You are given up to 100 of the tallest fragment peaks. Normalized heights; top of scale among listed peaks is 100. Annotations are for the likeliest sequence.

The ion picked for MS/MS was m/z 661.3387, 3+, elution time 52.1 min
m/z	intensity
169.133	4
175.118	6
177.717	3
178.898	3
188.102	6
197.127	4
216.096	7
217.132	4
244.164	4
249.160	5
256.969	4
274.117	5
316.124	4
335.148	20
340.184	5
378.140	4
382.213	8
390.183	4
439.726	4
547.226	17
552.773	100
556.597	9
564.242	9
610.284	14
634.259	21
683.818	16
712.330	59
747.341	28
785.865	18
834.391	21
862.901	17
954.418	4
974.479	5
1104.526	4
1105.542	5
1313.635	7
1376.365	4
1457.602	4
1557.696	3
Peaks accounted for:
| m/z | ion |
|---|---|
| 175.118 | y1 |
| 188.102 | a2 |
| 216.096 | b2 |
| 274.117 | y4++ |
| 335.148 | y2 |
| 340.184 | internal PLE |
| 547.226 | y4 |
| 634.259 | y5 |
| 747.341 | y6 |
| 1313.635 | y11 |
ID: NTPVVSAPLEQVLSPDC(cam)R
Confidence: fairly high
Mods: carbamidomethylation on C17
Elemental formula: C84H140N24O29S
Mass error: +0.2 ppm
Intensity explained: 26%
Backbone bonds with an ion: 7 of 17
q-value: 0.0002
Source protein: Integral membrane indolylacetylinositol arabinosyltransferase EmbC (embC, I7FMU5)
Location: 122-139
Precursor neutral mass: 1980.994 Da

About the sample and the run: organism=Mycolicibacterium smegmatis. Sample conditions: material: cells; genotype: wild type (untagged); time: stationary phase (24 h); medium: Middlebrook 7H9 with 0.2% glycerol and 0.05% Tween 80; extract: anti-FLAG immunoprecipitation eluate. For digestion, trypsin was used. Peptides were fragmented with HCD and the spectra were recorded on Orbitrap Fusion Lumos.